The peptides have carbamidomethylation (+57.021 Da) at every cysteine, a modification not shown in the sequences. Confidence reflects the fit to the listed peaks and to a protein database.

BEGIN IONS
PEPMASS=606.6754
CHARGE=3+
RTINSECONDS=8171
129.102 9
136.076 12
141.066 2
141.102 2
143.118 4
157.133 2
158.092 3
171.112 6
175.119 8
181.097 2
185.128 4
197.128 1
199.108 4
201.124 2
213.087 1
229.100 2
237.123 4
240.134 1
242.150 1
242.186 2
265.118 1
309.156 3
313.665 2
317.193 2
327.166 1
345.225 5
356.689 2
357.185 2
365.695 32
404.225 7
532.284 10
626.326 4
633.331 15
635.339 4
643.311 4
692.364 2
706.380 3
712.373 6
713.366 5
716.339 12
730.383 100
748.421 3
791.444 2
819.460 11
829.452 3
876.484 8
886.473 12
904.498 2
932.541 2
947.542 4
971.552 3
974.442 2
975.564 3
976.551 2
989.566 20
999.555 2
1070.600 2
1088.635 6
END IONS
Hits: {"LKETYIALGVPTQSAAR": 0.99}
Modifications: none
Precursor error: -0.2 ppm
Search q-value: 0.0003
Observed mass: 1817.004 Da
Specificity: one end was not made by the enzyme
Marked peaks: 136.076 -> immonium Y, 143.118 -> internal-LG-28, 157.133 -> internal-IA-28, 158.092 -> y1-17, 171.112 -> internal-LG, 175.119 -> y1, 181.097 -> internal-PT-18, 185.128 -> internal-IA, 197.128 -> internal-VP, 199.108 -> internal-PT, 237.123 -> internal-TY-28, 242.150 -> internal-ALG, 242.186 -> b2, 265.118 -> internal-TY, 309.156 -> internal-PTQ-18, 317.193 -> y3, 327.166 -> internal-PTQ, 356.689 -> y7-18(2+), 357.185 -> y7-17(2+), 365.695 -> y7(2+), 404.225 -> y4, 532.284 -> y5, 633.331 -> y6, 635.339 -> b5, 712.373 -> y7-18, 730.383 -> y7, 748.421 -> b6, 819.460 -> b7, 829.452 -> y8, 886.473 -> y9, 932.541 -> b8, 971.552 -> b9-18, 989.566 -> b9, 999.555 -> y10, 1070.600 -> y11, 1088.635 -> b10

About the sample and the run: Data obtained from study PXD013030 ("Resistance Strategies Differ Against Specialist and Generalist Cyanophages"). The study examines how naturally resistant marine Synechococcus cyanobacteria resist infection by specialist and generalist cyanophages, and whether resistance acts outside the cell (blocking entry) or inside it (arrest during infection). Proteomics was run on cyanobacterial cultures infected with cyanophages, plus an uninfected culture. Experimental condition: organism: Synechococcus; treatment: cyanophage infection. The sample was digested using trypsin. Data were collected with HCD fragmentation on Q Exactive.